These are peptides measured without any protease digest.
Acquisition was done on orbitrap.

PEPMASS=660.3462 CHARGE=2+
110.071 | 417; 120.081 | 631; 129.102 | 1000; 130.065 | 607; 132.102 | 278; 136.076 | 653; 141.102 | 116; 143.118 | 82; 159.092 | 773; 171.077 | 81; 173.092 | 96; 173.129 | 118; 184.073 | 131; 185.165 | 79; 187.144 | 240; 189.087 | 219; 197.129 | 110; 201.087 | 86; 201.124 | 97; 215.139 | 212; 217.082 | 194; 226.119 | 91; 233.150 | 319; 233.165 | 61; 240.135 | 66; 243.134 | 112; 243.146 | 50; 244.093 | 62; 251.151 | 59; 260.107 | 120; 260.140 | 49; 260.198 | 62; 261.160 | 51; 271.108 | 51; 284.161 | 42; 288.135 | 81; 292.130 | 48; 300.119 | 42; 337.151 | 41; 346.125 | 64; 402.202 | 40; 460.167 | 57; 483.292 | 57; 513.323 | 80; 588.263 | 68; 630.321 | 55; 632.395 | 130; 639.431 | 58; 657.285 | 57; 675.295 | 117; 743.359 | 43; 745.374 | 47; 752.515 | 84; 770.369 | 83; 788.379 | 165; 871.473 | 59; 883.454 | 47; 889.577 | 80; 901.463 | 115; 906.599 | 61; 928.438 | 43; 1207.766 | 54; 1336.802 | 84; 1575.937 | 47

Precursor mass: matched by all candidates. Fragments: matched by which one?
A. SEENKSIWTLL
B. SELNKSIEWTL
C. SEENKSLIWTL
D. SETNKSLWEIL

Final answer: C, SEENKSLIWTL. Matching b and y ions: 7 for A, 4 for B, 9 for C and 2 for D.

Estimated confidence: 99%
What each peak is:
y1+: 132.102
W immonium: 159.092
a2+: 189.087
y2-H2O+: 215.139
b2+: 217.082
y2+: 233.150
b3+: 346.125
b4+: 460.167
b5+: 588.263
b6-H2O+: 657.285
b6+: 675.295
b7-H2O+: 770.369
b7+: 788.379
b8-H2O+: 883.454
b8+: 901.463